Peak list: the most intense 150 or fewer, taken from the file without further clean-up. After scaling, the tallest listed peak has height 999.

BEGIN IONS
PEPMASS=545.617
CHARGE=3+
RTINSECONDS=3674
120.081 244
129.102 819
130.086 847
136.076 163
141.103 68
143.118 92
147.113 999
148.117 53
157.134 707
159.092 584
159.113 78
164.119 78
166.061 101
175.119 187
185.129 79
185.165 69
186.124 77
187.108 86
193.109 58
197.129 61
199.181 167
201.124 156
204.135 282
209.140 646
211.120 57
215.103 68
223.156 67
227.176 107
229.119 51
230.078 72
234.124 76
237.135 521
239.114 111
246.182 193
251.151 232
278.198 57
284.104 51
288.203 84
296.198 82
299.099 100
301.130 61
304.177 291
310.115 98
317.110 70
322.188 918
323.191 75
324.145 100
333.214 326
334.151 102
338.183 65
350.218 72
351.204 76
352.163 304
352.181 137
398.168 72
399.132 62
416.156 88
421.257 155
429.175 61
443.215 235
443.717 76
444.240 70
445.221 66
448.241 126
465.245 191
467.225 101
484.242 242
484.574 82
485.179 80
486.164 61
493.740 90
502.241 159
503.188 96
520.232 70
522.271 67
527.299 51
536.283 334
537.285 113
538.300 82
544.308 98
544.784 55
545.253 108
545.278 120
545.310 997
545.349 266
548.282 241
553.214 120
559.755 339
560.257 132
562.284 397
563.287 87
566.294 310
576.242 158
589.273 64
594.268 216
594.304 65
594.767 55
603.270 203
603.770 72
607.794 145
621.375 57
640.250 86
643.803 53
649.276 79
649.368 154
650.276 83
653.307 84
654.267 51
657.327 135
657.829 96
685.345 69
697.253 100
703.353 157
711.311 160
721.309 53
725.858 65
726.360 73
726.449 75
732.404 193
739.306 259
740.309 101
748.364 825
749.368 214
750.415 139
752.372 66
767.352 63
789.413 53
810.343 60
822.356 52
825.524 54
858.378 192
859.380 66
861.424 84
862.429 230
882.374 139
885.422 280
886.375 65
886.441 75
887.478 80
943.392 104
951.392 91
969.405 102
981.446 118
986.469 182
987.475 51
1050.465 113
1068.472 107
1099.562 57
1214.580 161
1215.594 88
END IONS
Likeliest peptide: ALHVDITHWNDSVK (0.99)
Mods: none | Theoretical neutral mass: 1633.8213 Da | Species: Homo sapiens | Stretches of unproven order: A1-L2
Annotated peaks: y1-H2O = 129.102; y1-NH3 = 130.086; y1 = 147.113; y1 13C = 148.117; a2 = 157.134; immonium W = 159.092; internal SV-CO = 159.113; b2 = 185.129; internal SV = 187.108; internal DI-CO = 201.124; internal HV-CO = 209.140; internal TH-CO = 211.120; internal VD = 215.103; internal LH-CO = 223.156; internal DI = 229.119; internal ND = 230.078; internal HV = 237.135; internal TH = 239.114; y2 = 246.182; internal LH = 251.151; internal NDS-H2O = 299.099; internal WN = 301.130; b3-H2O = 304.177; internal NDS = 317.110; b3 = 322.188; b3 13C = 323.191; internal HW = 324.145; y3 = 333.214; internal LHV = 350.218; internal HVD = 352.163; internal WND = 416.156; b4 = 421.257; y7++ = 443.215; y7++ 13C = 443.717; b8++ = 444.240; y4 = 448.241; internal LHVD = 465.245; internal DITH = 467.225; y12+++ = 484.242; y12+++ 13C = 484.574; y8++ = 493.740; internal WNDS = 503.188; b5 = 536.283; b5 13C = 537.285; internal HWND = 553.214; y5 = 562.284; y5 13C = 563.287; b10++ = 594.304; y10++ = 607.794; a6 = 621.375; b6 = 649.368; y11++ = 657.327; y11++ 13C = 657.829; y12++ = 725.858; y12++ 13C = 726.360; b7-H2O = 732.404; y6 = 748.364; y6 13C = 749.368; b7 = 750.415; y7 = 885.422; b8 = 887.478; y8 = 986.469; y8 13C = 987.475; y9 = 1099.562; y10 = 1214.580

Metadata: The analysed material came from Homo sapiens. Recorded for this sample: clinical group: histologically normal; time: fetal; material: brain; extract: basic reversed-phase peptide fractionation; method: basic reversed-phase fractionation, LTQ Orbitrap Elite; fraction: 20. Fragmentation mode: HCD.